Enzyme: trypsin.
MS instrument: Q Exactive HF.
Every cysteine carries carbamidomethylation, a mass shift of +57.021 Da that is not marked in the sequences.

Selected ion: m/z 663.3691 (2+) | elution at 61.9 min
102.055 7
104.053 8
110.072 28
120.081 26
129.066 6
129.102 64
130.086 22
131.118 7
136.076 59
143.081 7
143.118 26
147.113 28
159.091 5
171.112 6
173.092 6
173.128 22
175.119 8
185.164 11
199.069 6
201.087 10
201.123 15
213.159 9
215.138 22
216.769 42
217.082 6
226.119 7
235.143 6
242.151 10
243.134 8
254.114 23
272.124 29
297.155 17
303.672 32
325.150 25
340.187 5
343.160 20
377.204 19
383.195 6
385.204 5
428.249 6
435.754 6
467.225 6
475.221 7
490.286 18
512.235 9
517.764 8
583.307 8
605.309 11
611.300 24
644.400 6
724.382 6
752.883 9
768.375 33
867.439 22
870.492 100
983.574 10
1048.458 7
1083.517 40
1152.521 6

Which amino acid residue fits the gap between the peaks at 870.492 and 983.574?
They sit 113.082 apart, and that matches leucine or isoleucine (L/I) (residue mass 113.084).

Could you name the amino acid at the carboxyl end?
Lysine (K).

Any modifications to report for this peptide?
No, there is none to report.

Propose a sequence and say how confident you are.
EAAALPEGVEVIK (0.99)

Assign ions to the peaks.
102.055 [a(1)] | 129.102 [y(1)-H2O] | 130.086 [y(1)-NH3] | 147.113 [y(1)] | 173.092 [a(2)] | 201.087 [b(2)] | 254.114 [b(3)-H2O] | 272.124 [b(3)] | 325.150 [b(4)-H2O] | 340.187 [internal LPE] | 343.160 [b(4)] | 383.195 [internal PEGV] | 435.754 [y(8)++] | 512.235 [internal PEGVE] | 611.300 [internal PEGVEV] | 644.400 [y(6)] | 870.492 [y(8)] | 983.574 [y(9)]
Probable co-eluting peptide: AGINTVYDLTEK, charge 2, m/z 662.34; its peaks: 129.066 [b(2)] | 242.151 [b(3)] | 377.204 [y(3)] | 490.286 [y(4)] | 605.309 [y(5)] | 768.375 [y(6)] | 867.439 [y(7)]